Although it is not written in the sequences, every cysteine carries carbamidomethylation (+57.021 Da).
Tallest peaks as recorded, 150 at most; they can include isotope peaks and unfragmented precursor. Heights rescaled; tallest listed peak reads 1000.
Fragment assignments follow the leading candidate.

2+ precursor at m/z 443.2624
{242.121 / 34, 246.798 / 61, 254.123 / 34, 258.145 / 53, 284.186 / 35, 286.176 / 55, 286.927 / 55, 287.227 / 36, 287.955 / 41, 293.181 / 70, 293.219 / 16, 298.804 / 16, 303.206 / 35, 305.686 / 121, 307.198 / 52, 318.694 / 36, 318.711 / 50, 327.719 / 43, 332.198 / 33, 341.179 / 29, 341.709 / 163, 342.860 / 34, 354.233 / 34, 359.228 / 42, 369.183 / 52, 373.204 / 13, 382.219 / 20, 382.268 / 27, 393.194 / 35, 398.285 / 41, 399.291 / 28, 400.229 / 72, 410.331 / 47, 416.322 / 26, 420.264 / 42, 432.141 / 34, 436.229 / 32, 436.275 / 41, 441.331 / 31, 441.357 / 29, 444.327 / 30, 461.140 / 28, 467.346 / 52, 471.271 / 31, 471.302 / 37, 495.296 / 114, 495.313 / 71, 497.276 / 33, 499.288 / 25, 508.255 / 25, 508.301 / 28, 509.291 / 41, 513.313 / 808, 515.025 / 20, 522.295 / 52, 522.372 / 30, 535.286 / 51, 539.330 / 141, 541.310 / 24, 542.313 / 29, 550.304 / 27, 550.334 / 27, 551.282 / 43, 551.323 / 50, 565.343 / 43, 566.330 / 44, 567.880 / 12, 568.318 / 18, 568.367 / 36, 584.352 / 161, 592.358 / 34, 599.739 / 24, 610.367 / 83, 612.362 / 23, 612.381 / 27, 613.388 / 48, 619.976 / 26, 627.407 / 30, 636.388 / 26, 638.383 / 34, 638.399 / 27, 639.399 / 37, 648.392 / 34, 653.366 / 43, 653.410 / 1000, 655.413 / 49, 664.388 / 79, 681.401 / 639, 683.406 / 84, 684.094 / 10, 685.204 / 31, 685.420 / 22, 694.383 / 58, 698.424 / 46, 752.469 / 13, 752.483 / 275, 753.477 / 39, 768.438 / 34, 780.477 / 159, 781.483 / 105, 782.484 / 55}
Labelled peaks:
- y4, 373.204
- b3, 398.285
- b4, 513.313
- b5, 610.367
- b5 2+, 305.686
- b6, 681.401
- b7, 780.477
- y3-H2O, 258.145
- b4-H2O, 495.296
- b5-H2O, 592.358
- b6-H2O 2+, 332.198
- a6, 653.410
- KDP internal, 341.179
- RKD internal, 400.229
- b7 13C, 781.483
- b7 13C2, 782.484
Call: IRKDPAVS [98%]
Precursor error: +2.6 ppm
Cleavages seen: 5 of 7
Protein match: D-xylose 1-dehydrogenase (CCNA_03279, A0A0H3CBY5)
Order taken from the database: I1-K3

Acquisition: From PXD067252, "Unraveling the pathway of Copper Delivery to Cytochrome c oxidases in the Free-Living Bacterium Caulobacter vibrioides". The sample material stems from Caulobacter vibrioides NA1000. The sample: strain: NA1000; material: whole cells. The proteins underwent trypsin digestion. The instrument was timsTOF Pro.